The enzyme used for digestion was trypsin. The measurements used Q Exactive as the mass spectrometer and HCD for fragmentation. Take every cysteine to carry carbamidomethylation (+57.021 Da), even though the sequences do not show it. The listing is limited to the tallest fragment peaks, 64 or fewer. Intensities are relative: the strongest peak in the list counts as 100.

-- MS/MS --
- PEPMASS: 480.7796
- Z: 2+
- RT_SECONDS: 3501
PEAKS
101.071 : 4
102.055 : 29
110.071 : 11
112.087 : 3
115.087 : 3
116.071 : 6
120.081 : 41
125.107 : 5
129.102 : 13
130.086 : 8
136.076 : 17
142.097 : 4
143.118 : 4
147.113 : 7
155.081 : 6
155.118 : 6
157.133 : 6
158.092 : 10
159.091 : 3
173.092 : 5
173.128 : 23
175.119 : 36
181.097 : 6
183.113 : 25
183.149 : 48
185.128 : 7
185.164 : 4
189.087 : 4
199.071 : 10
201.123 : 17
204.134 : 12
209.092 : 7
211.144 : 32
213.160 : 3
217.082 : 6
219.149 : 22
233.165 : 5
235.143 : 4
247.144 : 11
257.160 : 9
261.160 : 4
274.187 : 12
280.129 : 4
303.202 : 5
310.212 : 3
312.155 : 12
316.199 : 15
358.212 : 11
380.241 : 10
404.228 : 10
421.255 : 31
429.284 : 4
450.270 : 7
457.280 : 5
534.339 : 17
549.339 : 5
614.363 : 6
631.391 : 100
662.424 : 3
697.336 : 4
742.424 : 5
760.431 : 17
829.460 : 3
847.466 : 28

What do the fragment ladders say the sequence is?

The precursor m/z of 480.7796 at charge 2+ translates to a neutral mass of 959.545 Da.

Series: y; read from: C-terminus; start: water plus a proton (19.018):
y1 175.119: +156.101 = R
y2 274.187: +99.068 = V
y3 421.255: +147.068 = F
y4 534.339: +113.084 = L/I
y5 631.391: +97.052 = P
y6 760.431: +129.040 = E
y7 847.466: +87.035 = S
Gap between the last y ion and the whole peptide (MH+): 113.09 = L/I

With a calculated mass of 959.544 Da, LSEPIFVR is the matched peptide. Telling L from I takes more than these masses.

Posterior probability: 99%
Peak annotations: y(1)+ = 175.119 | y(2)+ = 274.187 | y(3)+ = 421.255 | y(4)+ = 534.339 | y(5)+ = 631.391 | y(5)++ = 316.199 | y(6)+ = 760.431 | y(7)+ = 847.466 | b(2)+ = 201.123 | y(1)-NH3+ = 158.092 | y(2)-NH3+ = 257.160 | y(3)-NH3+ = 404.228 | y(5)-NH3+ = 614.363 | y(6)-H2O+ = 742.424 | y(7)-H2O+ = 829.460 | b(2)-H2O+ = 183.113 | b(3)-H2O+ = 312.155 | a(2)+ = 173.128 | int PI-CO = 183.149 | int SE-CO = 189.087 | int SE-H2O = 199.071 | int PI = 211.144 | int SE = 217.082 | int FV-CO = 219.149 | int IF-CO = 233.165 | int FV = 247.144 | int IF = 261.160 | int PIF = 358.212 | int PIFV = 457.280 | Imm-E = 102.055 | Imm-R-NH3 = 112.087 | Imm-F = 120.081